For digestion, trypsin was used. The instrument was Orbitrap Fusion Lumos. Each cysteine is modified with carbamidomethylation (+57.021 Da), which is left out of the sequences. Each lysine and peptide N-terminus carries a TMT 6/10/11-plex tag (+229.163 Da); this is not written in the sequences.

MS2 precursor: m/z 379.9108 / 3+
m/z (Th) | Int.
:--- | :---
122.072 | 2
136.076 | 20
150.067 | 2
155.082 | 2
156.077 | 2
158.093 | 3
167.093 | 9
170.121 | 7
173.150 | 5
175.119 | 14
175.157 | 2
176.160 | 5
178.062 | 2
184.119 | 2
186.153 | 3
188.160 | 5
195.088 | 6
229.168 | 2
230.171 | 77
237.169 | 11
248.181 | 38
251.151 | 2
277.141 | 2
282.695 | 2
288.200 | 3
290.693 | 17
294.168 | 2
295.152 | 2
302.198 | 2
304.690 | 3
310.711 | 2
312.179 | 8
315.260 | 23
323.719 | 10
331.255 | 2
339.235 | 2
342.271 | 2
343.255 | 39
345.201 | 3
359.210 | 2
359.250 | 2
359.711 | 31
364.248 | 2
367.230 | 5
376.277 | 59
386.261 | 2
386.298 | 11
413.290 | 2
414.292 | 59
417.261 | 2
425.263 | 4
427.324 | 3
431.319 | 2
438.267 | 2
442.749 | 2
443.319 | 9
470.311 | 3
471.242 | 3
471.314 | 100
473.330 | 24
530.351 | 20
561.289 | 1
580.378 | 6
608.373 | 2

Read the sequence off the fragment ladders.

With a charge of 3+, the precursor at m/z 379.9108 amounts to 1136.711 Da as a neutral molecule.

The y series is read from the C-terminus and starts from water plus a proton (19.018):
y1 376.277: +357.259 = K(+229.16)
y2 473.330: +97.053 = P
y3 530.351: +57.021 = G
From: last y ion; to: whole peptide (MH+); difference: 607.37 = a gap, not read here

Take a proton (1.007) as the start and read the b series from the N-terminus:
b1 343.255: +342.248 = L/I with the terminal +229.16
b2 414.292: +71.037 = A
b3 471.314: +57.022 = G
b4 608.373: +137.059 = H
What is left from the last b ion to MH+ less water: 511.33 = a gap, not read here

The peptide assignment is LAGHGPK, for which the calculated mass is 1136.707 Da. The mass differences alone cannot distinguish L from I.

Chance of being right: 0.99
What each peak is: 376.28 [y1], 473.33 [y2], 237.17 [y2^2], 530.35 [y3], 343.26 [b1], 414.29 [b2], 471.31 [b3], 608.37 [b4], 304.69 [b4^2], 359.25 [y1-17], 315.26 [a1], 386.30 [a2], 443.32 [a3], 580.38 [a4], 155.08 [GP internal], 167.09 [GH-28 internal], 195.09 [GH internal], 230.17 [tag ion]